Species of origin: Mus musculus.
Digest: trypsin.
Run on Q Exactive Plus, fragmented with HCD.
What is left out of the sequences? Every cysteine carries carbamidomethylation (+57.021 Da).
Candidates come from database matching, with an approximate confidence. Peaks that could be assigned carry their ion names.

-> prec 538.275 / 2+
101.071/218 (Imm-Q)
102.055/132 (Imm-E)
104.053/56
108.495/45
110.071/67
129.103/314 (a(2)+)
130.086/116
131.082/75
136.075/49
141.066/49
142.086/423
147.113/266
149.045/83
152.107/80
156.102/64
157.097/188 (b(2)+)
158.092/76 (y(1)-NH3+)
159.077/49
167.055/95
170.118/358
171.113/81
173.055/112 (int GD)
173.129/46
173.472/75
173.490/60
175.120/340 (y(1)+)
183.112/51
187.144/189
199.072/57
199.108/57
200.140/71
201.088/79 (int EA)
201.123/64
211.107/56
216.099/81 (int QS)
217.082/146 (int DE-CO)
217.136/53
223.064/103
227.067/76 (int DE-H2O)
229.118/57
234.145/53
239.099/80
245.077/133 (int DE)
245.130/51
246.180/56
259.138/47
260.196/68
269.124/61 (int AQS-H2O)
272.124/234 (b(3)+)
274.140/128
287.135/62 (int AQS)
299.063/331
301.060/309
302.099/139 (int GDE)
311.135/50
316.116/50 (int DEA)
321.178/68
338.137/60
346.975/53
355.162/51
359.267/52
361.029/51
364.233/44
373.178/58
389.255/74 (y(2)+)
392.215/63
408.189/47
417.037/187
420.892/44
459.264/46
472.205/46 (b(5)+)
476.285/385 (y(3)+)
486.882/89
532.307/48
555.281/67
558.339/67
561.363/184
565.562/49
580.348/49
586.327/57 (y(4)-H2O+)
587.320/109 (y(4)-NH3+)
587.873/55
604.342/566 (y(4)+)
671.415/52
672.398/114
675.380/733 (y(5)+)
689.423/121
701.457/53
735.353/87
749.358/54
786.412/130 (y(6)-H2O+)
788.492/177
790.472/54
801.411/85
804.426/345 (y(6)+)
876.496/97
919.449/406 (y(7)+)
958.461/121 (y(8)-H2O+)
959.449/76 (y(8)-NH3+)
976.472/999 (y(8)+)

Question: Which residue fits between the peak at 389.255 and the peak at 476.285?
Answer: It works out to 87.030, which fits serine (S) (residue mass 87.032).

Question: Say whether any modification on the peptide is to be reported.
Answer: Yes, it has hydroxyisobutyrylation on K8.

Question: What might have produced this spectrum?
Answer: VGDEAQSK[hydroxyisobutyryl]R
ID confidence: 90%

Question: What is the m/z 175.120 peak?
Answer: m/z 175.120, ion y(1)+, the last residue (R), charge 1+.

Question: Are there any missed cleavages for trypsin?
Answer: None.